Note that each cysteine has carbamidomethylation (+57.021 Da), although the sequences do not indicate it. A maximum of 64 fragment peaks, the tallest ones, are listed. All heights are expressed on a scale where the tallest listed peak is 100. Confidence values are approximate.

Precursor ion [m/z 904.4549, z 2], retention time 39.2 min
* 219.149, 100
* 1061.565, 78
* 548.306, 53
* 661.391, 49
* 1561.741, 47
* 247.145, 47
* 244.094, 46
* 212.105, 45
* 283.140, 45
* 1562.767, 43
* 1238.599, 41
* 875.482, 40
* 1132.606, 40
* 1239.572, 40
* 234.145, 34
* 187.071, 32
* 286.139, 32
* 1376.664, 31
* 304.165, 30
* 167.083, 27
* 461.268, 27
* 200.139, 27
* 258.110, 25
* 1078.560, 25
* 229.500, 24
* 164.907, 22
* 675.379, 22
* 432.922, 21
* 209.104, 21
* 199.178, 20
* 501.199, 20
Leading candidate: FVGENEAWDVISNISK (high, 90%)
Mods: none
Mass error: +9.1 ppm
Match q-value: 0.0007
Observed mass: 1806.895 Da
Peak assignments:
187.071 internal-GE
219.149 a2
234.145 y2
244.094 internal-EN
247.145 b2
286.139 internal-VGE
304.165 b3
461.268 y4
548.306 y5
661.391 y6
875.482 y8
1061.565 y9
1132.606 y10
1561.741 y14

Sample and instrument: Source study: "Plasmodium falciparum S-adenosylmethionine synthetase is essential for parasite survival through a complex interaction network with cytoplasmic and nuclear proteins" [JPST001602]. The study characterises S-adenosylmethionine synthetase (PfSAMS) of Plasmodium falciparum with a conditional knockdown and proximity-dependent biotin identification (BioID). Parasite lines expressing PfSAMS fused to GFP-BirA were biotin-labelled, and biotinylated proteins from schizonts or gametocytes were enriched on streptavidin and compared with controls to define the PfSAMS interaction network. Sample details: organism: Plasmodium falciparum; strain: NF54; extract: streptavidin pull-down of biotinylated proteins; method: nanoLC-MS/MS Orbitrap Exploris 480 DDA positive mode. For digestion, trypsin was used. Fragmentation | HCD.